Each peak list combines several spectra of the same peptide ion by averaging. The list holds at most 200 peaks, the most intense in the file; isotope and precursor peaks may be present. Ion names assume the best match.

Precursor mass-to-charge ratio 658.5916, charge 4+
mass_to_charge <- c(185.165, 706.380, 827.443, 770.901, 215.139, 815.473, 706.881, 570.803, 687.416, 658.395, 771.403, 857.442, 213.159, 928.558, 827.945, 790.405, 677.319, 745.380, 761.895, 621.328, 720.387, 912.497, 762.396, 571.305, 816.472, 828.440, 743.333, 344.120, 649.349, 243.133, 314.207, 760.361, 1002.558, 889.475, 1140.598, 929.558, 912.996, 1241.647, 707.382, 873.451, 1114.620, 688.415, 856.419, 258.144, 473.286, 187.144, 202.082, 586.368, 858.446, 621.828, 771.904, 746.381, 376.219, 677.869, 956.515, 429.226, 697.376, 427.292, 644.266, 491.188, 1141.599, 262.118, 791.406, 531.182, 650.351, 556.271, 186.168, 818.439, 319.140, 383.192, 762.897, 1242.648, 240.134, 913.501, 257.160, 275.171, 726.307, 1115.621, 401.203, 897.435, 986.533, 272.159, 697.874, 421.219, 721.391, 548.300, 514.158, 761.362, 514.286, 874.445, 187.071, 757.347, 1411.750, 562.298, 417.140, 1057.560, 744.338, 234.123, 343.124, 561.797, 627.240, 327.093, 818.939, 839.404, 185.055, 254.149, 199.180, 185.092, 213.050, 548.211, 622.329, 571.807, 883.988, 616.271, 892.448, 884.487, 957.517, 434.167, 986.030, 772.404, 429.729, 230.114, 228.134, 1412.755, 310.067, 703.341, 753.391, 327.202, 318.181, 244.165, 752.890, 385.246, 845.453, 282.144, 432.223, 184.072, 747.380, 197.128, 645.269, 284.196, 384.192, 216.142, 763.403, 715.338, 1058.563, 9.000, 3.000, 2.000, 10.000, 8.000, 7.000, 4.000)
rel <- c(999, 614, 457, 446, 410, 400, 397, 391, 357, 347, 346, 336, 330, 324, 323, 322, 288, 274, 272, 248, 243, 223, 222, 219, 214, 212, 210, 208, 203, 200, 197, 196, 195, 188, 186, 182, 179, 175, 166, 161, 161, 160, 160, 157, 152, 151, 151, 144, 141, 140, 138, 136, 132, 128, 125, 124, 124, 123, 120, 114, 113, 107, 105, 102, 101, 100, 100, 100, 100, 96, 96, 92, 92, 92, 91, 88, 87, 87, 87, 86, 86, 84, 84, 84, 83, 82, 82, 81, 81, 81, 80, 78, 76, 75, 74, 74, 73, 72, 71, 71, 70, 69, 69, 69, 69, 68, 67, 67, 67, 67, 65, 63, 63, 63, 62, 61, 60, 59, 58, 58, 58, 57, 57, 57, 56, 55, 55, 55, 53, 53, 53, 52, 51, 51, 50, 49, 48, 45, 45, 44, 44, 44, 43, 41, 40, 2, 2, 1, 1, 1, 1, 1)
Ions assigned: y2 275.171; y3 376.219; y5 548.300; y6 649.349; y7 720.387; y8 857.442; y8^2 429.226; y9 956.515; y10 1057.560; b2 213.159; b3 327.202; b5 556.271; b6 703.341; b7 760.361; b8 873.451; b9 986.533; y2-H2O 257.160; y2-NH3 258.144; b7-NH3 743.333; b8-NH3 856.419; a2 185.165; a8 845.453; internal-GII 284.196; internal-FGI 318.181; internal-NFG 319.140; internal-NDN 344.120; internal-NFGI 432.223; internal-DNFG 434.167; internal-NDNF 491.188; a2 13C 186.168; y8^2 13C 429.729; y6 13C 650.351; y7 13C 721.391; b7-NH3 13C 744.338; b7 13C 761.362; y8 13C 858.446; b8 13C 874.445; y9 13C 957.517; y10 13C 1058.563
Call: VINDNFGIIEGLMT[Carbamidomethyl]TVHATTATQK
Confidence: very strong, 99%
Mods: carbamidomethylation on T14 | Matched intensity: 27% | Backbone bonds with an ion: 15 of 23 | Taxon: Escherichia coli | Order taken from the database: V1-I2, D4-N5, E10-T14, T20-A21, Q23-K24

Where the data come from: Sampled organism(s): Escherichia coli. Fragmentation: HCD.